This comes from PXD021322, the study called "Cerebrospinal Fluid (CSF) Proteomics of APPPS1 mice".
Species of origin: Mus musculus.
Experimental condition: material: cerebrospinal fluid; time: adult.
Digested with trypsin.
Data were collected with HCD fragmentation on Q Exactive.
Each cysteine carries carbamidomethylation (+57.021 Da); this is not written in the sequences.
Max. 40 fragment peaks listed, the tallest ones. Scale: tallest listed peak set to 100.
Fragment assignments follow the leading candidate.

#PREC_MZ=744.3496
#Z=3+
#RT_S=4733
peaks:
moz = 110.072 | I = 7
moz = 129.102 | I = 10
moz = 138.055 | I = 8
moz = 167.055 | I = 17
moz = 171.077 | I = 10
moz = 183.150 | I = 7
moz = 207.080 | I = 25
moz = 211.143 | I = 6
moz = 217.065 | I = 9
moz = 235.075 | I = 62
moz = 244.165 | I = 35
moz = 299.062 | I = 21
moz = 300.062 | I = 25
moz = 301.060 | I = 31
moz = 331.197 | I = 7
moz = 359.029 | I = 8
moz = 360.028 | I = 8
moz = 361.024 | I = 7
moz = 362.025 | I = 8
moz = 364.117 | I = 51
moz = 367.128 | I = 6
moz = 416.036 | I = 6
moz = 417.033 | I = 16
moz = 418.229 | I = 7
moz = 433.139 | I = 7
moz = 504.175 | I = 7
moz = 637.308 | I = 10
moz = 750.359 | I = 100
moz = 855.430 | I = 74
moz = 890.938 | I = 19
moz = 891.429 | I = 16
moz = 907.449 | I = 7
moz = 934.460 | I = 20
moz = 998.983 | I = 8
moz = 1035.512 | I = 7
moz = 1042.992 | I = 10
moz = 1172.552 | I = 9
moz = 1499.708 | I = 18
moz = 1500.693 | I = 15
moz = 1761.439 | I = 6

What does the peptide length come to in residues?
Residue count: 21.

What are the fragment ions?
{"244.165": "y(2)+ +PK", "331.197": "y(3)+ +S", "418.229": "y(4)+ +S", "907.449": "y(9)+", "1035.512": "y(10)+ +Q", "637.308": "y(12)++ +TH", "1499.708": "y(14)+ +PE", "750.359": "y(14)++", "855.430": "y(16)++ +PL", "890.938": "y(17)++ +A", "934.460": "y(18)++ +S", "998.983": "y(19)++ +E", "235.075": "b(2)+ +M[Oxidation]S", "364.117": "b(3)+ +E", "129.102": "y(1)-H2O+", "171.077": "b(2)-CH4SO+", "217.065": "b(2)-H2O+", "433.139": "b(4)-H2O+", "504.175": "b(5)-H2O+", "207.080": "a(2)+", "183.150": "internal PL-CO", "211.143": "internal PL", "110.072": "immonium H"}

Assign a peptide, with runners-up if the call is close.
M[Oxidation]SESAPLPETHQFGEGVSSPK
Confidence in the match: 99%